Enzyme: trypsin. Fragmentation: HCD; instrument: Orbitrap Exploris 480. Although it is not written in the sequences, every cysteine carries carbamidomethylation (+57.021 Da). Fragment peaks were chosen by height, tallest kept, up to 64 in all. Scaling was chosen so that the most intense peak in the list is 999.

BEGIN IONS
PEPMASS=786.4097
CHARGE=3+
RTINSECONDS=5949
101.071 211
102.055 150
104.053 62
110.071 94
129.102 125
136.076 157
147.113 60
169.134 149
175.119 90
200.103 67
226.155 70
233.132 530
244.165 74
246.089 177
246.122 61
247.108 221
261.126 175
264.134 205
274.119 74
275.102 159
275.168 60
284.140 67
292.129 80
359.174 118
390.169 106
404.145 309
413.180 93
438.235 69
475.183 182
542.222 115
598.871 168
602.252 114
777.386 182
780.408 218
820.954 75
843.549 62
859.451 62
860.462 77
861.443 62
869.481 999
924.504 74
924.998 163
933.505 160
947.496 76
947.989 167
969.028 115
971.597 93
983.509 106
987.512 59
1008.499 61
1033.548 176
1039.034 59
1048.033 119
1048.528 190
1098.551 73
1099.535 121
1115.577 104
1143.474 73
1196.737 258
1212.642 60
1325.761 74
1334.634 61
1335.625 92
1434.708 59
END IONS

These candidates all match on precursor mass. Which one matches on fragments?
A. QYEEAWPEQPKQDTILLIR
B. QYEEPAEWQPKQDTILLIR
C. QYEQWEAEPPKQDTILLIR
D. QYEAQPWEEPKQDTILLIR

Result: D, QYEAQPWEEPKQDTILLIR.

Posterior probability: 99%
Ion assignments:
101.071,a1+
102.055,imm E
136.076,imm Y
175.119,y1+
200.103,internal AQ
226.155,internal PK
264.134,a2+
274.119,b2-H2O+
275.102,b2-NH3+
284.140,internal PW
292.129,b2+
404.145,b3-NH3+
413.180,internal PWE
475.183,b4-NH3+
542.222,internal PWEE
598.871,y10++
602.252,b5-H2O+
780.408,parent-H2O+++
820.954,y13++
869.481,y14++
924.504,y15-H2O++
924.998,y15-NH3++
933.505,y15++
969.028,y16++
971.597,y8+
1033.548,y17++
1143.474,b9-H2O+
1196.737,y10+